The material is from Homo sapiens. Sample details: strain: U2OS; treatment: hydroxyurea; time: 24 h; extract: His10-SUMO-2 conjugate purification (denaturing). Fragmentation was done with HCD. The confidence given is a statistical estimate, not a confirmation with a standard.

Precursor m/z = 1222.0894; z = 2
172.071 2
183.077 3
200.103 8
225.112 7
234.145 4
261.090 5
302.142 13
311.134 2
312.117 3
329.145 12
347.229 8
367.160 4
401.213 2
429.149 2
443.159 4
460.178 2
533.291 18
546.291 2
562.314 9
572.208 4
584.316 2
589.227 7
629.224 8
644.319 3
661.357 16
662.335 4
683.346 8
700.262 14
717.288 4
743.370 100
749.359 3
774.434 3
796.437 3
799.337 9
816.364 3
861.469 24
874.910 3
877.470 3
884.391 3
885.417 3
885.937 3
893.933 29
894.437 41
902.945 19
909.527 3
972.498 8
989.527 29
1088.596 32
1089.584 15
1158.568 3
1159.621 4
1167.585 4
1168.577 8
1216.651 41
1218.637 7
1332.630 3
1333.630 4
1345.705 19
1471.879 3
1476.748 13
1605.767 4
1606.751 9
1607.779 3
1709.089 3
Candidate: (pyro)-QLEERQAEMEGAVQSIQGELSK
ID confidence: secure
PTMs: cyclisation to pyroglutamate on the N-terminus
Elemental formula: C101H167N29O39S
Calculated monoisotopic mass: 2442.1697 Da
Error: -2.2 ppm
Share of listed intensity explained: 54%
Source protein: Caveolae-associated protein 1 (CAVIN1, Q6NZI2)
Species: Homo sapiens
Neutral mass: 2442.164 Da
Order not fixed by the main ion series: Q1-R5, Q6-A7, G18-E19, S21-K22
Assigned peaks: 1216.65 [y12], 894.44 [y17-NH3^2+], 1088.60 [y10], 893.93 [y17-H2O^2+], 989.53 [y9], 861.47 [y8], 1345.71 [y13], 902.95 [y17^2+], 533.29 [y5], 661.36 [y6], 1476.75 [y14], 329.15 [internal-QAE], 200.10 [internal-QA], 347.23 [y3], 972.50 [y9-NH3], 261.09 [internal-EM], 234.15 [y2], 1605.77 [y15], 1159.62 [y11], 774.43 [y7], 749.36 [b6-H2O], 644.32 [y6-NH3], 311.13 [internal-QAE-H2O]